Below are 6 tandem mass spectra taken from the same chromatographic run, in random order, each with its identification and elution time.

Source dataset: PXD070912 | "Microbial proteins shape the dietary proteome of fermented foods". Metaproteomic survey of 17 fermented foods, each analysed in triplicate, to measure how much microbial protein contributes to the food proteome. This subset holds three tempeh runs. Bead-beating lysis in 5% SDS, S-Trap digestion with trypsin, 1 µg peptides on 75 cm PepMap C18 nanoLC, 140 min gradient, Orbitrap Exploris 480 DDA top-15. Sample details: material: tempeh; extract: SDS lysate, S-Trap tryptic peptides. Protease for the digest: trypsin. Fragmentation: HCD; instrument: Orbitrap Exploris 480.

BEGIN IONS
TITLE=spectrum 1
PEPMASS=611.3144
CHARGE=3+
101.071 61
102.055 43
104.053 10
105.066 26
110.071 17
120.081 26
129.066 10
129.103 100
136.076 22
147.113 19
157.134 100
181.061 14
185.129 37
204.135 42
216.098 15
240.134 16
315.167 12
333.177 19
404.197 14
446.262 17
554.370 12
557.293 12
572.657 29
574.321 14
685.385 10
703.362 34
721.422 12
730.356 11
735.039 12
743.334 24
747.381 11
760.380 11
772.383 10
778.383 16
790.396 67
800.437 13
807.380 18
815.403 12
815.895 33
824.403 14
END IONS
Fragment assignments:
mz,ion
129.103,y1-18
157.134,a2
790.396,y7
101.071,imm(Q)
102.055,imm(E)
204.135,y2
185.129,b2
703.362,y6
815.895,y14-17^2
147.113,y1
333.177,y3
446.262,y4
216.098,int. QS
574.321,y5
824.403,y14^2
800.437,b7
557.293,y5-17
554.370,b5
815.403,y14-18^2
315.167,y3-18
760.380,y13^2
772.383,y7-18
104.053,imm(M)
Matches:
  ALQKIMDNQSEQLEGK: 99%
Retention time: 48.2 min

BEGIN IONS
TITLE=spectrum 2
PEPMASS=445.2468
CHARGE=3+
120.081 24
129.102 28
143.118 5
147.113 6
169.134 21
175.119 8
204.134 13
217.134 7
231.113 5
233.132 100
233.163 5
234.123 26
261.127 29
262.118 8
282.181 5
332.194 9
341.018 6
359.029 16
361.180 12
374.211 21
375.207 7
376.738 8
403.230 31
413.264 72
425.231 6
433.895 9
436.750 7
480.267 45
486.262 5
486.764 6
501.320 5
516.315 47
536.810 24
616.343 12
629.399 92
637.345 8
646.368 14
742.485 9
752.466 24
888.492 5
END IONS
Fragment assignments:
mz,ion
480.267,y9^2
234.123,a2
536.810,y10^2
120.081,imm(F)
616.343,y5
262.118,b2
175.119,y1
375.207,b3
501.320,y4
888.492,y8
Matches:
  NFLAGSKDNVIR: 99%
Retention time: 49.6 min

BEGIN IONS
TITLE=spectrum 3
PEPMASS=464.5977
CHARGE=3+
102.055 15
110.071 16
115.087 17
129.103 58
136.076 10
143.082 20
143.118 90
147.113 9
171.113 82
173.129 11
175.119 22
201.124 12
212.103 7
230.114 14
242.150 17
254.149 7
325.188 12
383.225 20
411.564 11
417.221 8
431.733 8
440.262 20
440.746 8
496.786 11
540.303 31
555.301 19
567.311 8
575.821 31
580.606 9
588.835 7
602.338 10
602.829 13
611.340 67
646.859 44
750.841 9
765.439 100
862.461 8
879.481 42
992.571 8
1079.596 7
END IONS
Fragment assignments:
mz,ion
765.439,y6
143.118,a2
171.113,b2
611.340,y11^2
646.859,y12^2
879.481,y7
540.303,y9^2
575.821,y10^2
175.119,y1
143.082,int. AA
383.225,y6^2
555.301,y4
242.150,b3
115.087,int. AA-28
110.071,imm(H)
230.114,int. AAS
602.829,y11-17^2
201.124,int. SL
325.188,int. LNP
173.129,int. SL-28
496.786,y8^2
602.338,y11-18^2
862.461,y7-17
431.733,y7-17^2
567.311,y10-17^2
992.571,y8
1079.596,y9
212.103,int. NP
Matches:
  VAAASLNPIDHKR: 99%
Retention time: 40.8 min

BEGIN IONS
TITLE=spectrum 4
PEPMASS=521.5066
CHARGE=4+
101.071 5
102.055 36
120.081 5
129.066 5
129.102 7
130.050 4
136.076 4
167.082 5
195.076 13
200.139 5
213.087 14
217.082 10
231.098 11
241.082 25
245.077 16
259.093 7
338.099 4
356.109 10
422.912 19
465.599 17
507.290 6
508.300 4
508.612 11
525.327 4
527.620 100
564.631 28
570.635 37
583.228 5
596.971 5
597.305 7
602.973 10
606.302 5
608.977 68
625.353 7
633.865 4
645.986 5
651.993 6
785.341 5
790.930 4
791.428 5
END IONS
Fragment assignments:
mz,ion
527.620,y13^3
608.977,y15^3
570.635,y14^3
102.055,a1
241.082,b2-18
422.912,y10^3
465.599,y11^3
245.077,int. ED
231.098,a2
508.612,y12^3
217.082,int. ED-28
356.109,b3-18
259.093,b2
625.353,y10-17^2
651.993,y16^3
507.290,y8^2
120.081,imm(F)
791.428,y13^2 M+1
101.071,imm(Q)
633.865,y10^2
508.300,y4-17
790.930,y13^2
525.327,y4
Matches:
  EEDEGEQPRPFPFPRPR: 99%
Retention time: 56.7 min

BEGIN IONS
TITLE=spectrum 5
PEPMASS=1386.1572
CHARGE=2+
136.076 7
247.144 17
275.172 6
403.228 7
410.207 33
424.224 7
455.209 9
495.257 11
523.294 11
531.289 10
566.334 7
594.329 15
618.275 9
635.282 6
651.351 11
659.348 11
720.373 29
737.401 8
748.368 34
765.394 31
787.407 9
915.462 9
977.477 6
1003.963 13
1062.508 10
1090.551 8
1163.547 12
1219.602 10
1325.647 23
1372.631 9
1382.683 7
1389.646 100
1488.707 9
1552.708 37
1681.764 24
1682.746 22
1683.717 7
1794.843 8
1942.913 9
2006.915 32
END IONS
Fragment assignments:
mz,ion
1389.646,y11
1552.708,y12
748.368,b7-17
410.207,b3
2006.915,y16
765.394,b7
1681.764,y13
1325.647,y11-64
247.144,b2
594.329,b5
1003.963,y16^2
1163.547,y9
659.348,y5
523.294,b4
495.257,int. FYLA
651.351,b6
1062.508,y8
1219.602,b11
531.289,y4
1942.913,y16-64
915.462,y7
1372.631,y11-17
787.407,y6
618.275,int. PDIEY
1488.707,y12-64
737.401,a7
1090.551,b10
1794.843,y14
136.076,imm(Y)
566.334,a5
424.224,int. FYL
403.228,y3
977.477,b9
275.172,y2
Matches:
  VFYLAGNPDIEYPETM(ox)QQQQQQK: 99%
Retention time: 82.6 min

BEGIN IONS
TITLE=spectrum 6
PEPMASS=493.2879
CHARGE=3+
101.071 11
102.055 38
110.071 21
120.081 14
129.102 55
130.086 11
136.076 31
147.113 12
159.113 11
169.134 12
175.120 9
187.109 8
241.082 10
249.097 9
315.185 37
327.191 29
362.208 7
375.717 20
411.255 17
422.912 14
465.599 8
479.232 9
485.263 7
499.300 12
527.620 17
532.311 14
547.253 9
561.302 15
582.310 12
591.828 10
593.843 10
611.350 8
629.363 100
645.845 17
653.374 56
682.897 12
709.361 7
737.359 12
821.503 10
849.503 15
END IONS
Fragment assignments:
mz,ion
629.363,y6
653.374,b6
129.102,y1-18
315.185,y6^2
327.191,b6^2
375.717,b7^2
849.503,b8
532.311,y5
147.113,y1
499.300,b4
101.071,imm(Q)
130.086,y1-17
821.503,a8
611.350,y6-18
362.208,y3
Matches:
  ITRQPGPVPGLNTK: 99%
Retention time: 45.4 min